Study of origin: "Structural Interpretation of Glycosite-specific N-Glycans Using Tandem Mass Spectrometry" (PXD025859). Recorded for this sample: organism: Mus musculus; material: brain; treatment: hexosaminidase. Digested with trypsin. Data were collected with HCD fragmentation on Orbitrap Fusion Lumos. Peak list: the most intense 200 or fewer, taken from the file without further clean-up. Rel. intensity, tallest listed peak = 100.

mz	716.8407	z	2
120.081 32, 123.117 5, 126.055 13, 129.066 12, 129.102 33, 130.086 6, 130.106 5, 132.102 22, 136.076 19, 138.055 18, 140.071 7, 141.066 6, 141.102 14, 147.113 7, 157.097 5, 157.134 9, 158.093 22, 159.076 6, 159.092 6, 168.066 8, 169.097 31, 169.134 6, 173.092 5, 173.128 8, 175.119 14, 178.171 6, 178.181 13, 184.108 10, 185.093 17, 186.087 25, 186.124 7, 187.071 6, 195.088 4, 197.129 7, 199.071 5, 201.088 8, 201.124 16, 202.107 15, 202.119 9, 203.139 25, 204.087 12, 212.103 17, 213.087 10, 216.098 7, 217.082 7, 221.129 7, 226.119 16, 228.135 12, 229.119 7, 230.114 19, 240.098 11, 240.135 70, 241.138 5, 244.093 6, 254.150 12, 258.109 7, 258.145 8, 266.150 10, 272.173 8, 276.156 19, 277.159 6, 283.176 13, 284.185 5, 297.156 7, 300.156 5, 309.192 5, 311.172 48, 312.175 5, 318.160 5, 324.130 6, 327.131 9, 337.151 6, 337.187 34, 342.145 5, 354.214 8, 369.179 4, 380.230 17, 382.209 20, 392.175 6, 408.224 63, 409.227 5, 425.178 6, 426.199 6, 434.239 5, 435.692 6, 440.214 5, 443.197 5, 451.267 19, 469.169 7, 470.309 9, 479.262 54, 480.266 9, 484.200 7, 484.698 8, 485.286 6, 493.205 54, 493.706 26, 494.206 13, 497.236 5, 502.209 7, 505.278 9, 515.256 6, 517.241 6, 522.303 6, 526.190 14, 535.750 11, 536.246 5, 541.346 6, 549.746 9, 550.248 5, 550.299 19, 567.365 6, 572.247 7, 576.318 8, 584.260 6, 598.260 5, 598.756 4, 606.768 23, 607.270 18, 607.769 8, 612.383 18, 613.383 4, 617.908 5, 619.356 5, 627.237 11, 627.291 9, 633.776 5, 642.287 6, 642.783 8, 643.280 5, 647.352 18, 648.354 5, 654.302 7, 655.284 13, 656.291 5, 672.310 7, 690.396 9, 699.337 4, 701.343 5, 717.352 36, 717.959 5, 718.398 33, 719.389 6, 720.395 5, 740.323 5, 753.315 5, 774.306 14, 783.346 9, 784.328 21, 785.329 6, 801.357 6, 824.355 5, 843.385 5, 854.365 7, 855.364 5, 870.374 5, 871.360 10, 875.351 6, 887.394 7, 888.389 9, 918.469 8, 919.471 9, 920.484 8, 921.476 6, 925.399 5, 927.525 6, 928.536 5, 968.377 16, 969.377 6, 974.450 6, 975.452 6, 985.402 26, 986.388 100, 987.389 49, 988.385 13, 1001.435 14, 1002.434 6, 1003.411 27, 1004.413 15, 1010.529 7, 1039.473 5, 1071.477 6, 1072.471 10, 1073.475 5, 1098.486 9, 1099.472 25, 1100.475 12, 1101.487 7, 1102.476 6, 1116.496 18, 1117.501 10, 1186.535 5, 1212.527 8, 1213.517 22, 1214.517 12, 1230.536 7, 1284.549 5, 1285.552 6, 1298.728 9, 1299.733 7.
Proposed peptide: QTFTGHESDINAI [99%]
PTMs: none; Elemental formula: C61H93N17O23; Calculated monoisotopic mass: 1431.6630 Da; Bonds covered: 8 of 12; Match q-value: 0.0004; Stretches of unproven order: Q1-T2, F3-H6
Matched peaks:
| m/z | ion |
|---|---|
| 132.102 | y1 |
| 203.139 | y2 |
| 230.114 | b2 |
| 672.310 | b6 |
| 801.357 | b7 |
| 888.389 | b8 |
| 1003.411 | b9 |
| 502.209 | b9++ |
| 1116.496 | b10 |
| 1230.536 | b11 |
| 300.156 | y3-NH3 |
| 1039.473 | y10-NH3 |
| 1186.535 | y11-NH3 |
| 212.103 | b2-H2O |
| 213.087 | b2-NH3 |
| 517.241 | b5-H2O |
| 654.302 | b6-H2O |
| 655.284 | b6-NH3 |
| 783.346 | b7-H2O |
| 784.328 | b7-NH3 |
| 392.175 | b7-H2O++ |
| 870.374 | b8-H2O |
| 871.360 | b8-NH3 |
| 435.692 | b8-H2O++ |
| 985.402 | b9-H2O |
| 986.388 | b9-NH3 |
| 493.205 | b9-H2O++ |
| 1098.486 | b10-H2O |
| 1099.472 | b10-NH3 |
| 549.746 | b10-H2O++ |
| 1212.527 | b11-H2O |
| 1213.517 | b11-NH3 |
| 606.768 | b11-H2O++ |
| 1284.549 | b12-NH3 |
| 642.287 | b12-H2O++ |
| 642.783 | b12-NH3++ |
| 202.119 | a2 |
| 324.130 | int. GHE |
| 425.178 | int. TGHE |
| 469.169 | int. HESD |
| 120.081 | imm F |
| 493.706 | b9-H2O++ isotope |
| 494.206 | b9-H2O++ 2nd isotope |
| 550.248 | b10-H2O++ isotope |
| 607.270 | b11-H2O++ isotope |
| 607.769 | b11-H2O++ 2nd isotope |
| 643.280 | b12-NH3++ isotope |
| 656.291 | b6-NH3 isotope |
| 785.329 | b7-NH3 isotope |
| 987.389 | b9-NH3 isotope |
| 988.385 | b9-NH3 2nd isotope |
| 1004.413 | b9 isotope |
| 1100.475 | b10-NH3 isotope |
| 1101.487 | b10-NH3 2nd isotope |
| 1117.501 | b10 isotope |
| 1214.517 | b11-NH3 isotope |
| 1285.552 | b12-NH3 isotope |